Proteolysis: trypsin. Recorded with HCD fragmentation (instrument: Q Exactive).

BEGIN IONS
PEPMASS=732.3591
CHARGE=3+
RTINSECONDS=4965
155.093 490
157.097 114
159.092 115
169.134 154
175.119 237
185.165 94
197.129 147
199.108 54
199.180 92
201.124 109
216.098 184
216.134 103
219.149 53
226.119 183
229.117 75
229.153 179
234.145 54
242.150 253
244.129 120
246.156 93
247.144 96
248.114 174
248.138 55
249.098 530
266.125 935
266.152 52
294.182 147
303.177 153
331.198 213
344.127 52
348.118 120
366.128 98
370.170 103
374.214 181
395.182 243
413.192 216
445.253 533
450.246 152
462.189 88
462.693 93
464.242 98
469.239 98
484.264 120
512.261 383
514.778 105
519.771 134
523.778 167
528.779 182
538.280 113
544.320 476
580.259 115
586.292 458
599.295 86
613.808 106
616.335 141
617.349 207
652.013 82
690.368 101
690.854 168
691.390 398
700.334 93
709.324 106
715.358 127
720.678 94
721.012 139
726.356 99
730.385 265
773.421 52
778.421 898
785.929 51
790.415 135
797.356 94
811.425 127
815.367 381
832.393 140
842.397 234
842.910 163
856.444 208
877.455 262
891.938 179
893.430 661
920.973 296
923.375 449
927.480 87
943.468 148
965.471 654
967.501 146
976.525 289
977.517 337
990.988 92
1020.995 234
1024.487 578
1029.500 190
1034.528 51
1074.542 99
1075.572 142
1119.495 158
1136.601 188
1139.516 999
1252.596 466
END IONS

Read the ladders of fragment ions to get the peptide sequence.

The precursor has m/z 732.3591 and charge 3+, which gives a neutral mass of 2194.055 Da.

y ladder as read from the C-terminus, with water plus a proton (19.018) as the base:
y1 175.119: +156.101 = R
y2 246.156: +71.037 = A
y3 374.214: +128.058 = Q
y4 445.253: +71.039 = A
y5 544.320: +99.067 = V
y6 691.390: +147.070 = F
y7 778.421: +87.031 = S
y9 1024.487: +246.066 = tentatively D + M, order unknown
y10 1139.516: +115.029 = D
y11 1252.596: +113.080 = L/I
Interval from the last y ion to the full peptide (MH+): 942.47 = unidentified residues

From a start of one proton (1.007), the b ions read from the N-terminal end:
b2 266.125: +265.118 = tentatively H + Q, order unknown
b3 413.192: +147.067 = F
b4 512.261: +99.069 = V
b5 599.295: +87.034 = S
b6 700.334: +101.039 = T
b7 815.367: +115.033 = D
b8 943.468: +128.101 = K

Reading, N- to C-terminus: <265.118>FVSTDKLD<246.066>SFVAQAR (unresolved stretches are given as masses). L = Leu or Ile.

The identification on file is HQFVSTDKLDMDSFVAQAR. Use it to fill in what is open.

265.118 Da is HQ, whose residues add up to 265.117.
246.066 Da is MD, whose residues add up to 246.067.
Peptide mass: 2194.048 Da (calculated).

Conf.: 99%
Fragment matches:
  175.119 y1
  246.156 y2
  374.214 y3
  445.253 y4
  544.320 y5
  691.390 y6
  778.421 y7
  1024.487 y9
  1139.516 y10
  1252.596 y11
  690.854 y12++
  842.397 y15++
  891.938 y16++
  965.471 y17++
  1029.500 y18++
  266.125 b2
  413.192 b3
  512.261 b4
  599.295 b5
  700.334 b6
  815.367 b7
  943.468 b8
  528.779 b9++
  586.292 b10++
  709.324 b12++
  1020.995 y18-NH3++
  248.114 b2-H2O
  249.098 b2-NH3
  395.182 b3-H2O
  797.356 b7-H2O
  519.771 b9-H2O++
  484.264 a4
  726.356 precursor-H2O+++
  201.124 internal LD-CO
  216.134 internal DK-CO
  219.149 internal FV-CO
  229.117 internal LD
  244.129 internal DK
  247.144 internal FV
Likely also present: SPLQIHNHFPVPMDLC(+57.02)C(+57.02)K, 3+, precursor 731.69. Ions: y4 580.259, b7 790.415, y7 923.375, b8 927.480, b9 1074.542, y9 1119.495